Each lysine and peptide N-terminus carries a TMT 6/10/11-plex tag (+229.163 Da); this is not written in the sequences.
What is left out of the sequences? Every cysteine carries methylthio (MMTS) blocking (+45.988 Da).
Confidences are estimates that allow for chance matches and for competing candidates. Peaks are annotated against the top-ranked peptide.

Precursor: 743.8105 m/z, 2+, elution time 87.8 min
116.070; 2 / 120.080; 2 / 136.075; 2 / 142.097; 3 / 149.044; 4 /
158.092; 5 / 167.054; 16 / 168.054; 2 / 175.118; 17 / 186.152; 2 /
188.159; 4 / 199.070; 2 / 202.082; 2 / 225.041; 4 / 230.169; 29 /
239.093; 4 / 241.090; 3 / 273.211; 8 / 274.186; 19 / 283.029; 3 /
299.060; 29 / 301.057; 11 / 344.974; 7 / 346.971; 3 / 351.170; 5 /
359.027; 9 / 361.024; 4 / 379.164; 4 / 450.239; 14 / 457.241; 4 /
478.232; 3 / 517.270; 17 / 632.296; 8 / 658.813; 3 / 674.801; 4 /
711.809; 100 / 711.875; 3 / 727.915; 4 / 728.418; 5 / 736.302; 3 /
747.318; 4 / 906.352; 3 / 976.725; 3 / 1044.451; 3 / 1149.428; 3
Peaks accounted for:
y1	175.118
y2	274.186
y4	517.270
y5	632.296
y6	747.318
b1	379.164
b2	478.232
y1-NH3	158.092
y9-CH4SO	1044.451
b6-CH4SO	906.352
b8-CH4SO	1149.428
a1	351.170
a2	450.239
parent-CH4SO 2+	711.809
intact tag	230.169
Call: CVM(ox)DDDNEVR
ID confidence: confident, 99%
Runners-up: none
Mods: oxidation on M3
Monoisotopic mass: 1485.6101 Da
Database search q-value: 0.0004
Precursor neutral mass: 1485.606 Da
Order not fixed by the main ion series: M3-D4, N7-E8

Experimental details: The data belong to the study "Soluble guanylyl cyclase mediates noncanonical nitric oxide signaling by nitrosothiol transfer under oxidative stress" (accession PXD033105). Species in the dataset: Mus musculus and Rattus norvegicus. Proteolytic enzyme: trypsin. Instrument of acquisition: Q Exactive HF.